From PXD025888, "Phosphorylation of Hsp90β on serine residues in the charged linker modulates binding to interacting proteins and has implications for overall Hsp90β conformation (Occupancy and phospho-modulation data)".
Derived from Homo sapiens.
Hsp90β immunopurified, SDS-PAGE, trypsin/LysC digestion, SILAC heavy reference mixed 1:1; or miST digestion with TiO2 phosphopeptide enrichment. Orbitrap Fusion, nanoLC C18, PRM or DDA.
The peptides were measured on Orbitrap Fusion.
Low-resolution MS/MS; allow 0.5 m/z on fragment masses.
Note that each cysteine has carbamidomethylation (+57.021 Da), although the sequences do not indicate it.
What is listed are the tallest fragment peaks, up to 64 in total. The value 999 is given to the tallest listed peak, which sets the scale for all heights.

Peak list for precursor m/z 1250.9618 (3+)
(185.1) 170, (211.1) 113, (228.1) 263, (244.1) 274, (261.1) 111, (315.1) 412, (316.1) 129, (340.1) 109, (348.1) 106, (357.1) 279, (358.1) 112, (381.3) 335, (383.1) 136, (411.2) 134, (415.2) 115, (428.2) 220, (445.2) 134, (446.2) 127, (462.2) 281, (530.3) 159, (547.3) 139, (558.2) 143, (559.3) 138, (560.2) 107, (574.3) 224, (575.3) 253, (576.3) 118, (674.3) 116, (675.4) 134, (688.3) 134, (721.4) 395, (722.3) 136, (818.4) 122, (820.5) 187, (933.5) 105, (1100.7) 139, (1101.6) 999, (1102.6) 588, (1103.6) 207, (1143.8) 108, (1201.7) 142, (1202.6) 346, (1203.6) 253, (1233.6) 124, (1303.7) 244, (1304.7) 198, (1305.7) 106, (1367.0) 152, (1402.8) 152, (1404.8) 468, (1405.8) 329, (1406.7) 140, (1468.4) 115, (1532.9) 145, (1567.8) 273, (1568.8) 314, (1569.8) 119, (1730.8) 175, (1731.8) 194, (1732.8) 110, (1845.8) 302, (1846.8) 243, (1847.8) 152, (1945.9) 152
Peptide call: INEAFIEMATTEDAQAAVDYYTTTPALVFGK(+8.01)PVR(+10.01)
ID confidence: firm, 99%
Runners-up: none
PTMs: a heavy SILAC label on K31 and a heavy SILAC label on R34 | Elemental formula: C156[13C]12H258N34[15N]6O54S | Error: +0.5 ppm | Backbone bonds with an ion: 20 of 33 | Protein: Matrin-3 (MATR3, P43243) | Position in protein: 434-467 | Taxon: Homo sapiens | Precursor neutral mass: 3749.864 Da | Order not shown by the fragments: I1-N2, E7-A9, T10-D13, A14-V18, P25-A26, G30-K31, P32-V33
Explained peaks:
- y10, 1101.6
- y10 iso1, 1102.6
- y13, 1404.8
- y6, 721.4
- y11, 1202.6
- y3, 381.3
- y13 iso1, 1405.8
- y14 iso1, 1568.8
- y16, 1845.8
- b3, 357.1
- y14, 1567.8
- b2, 228.1
- y11 iso1, 1203.6
- b5, 575.3
- y12, 1303.7
- y16 iso1, 1846.8
- y5, 574.3
- b4, 428.2
- y12 iso1, 1304.7
- y15 iso1, 1731.8
- y7, 820.5
- y15, 1730.8
- y1, 185.1
- y25²⁺, 1367.0
- b5-NH3, 558.2
- a5, 547.3
- y6 iso1, 722.3
- b4-NH3, 411.2
- b6, 688.3
- b5 iso1, 576.3
- b2-NH3, 211.1
- b3-NH3, 340.1
- y21²⁺, 1143.8
- y8, 933.5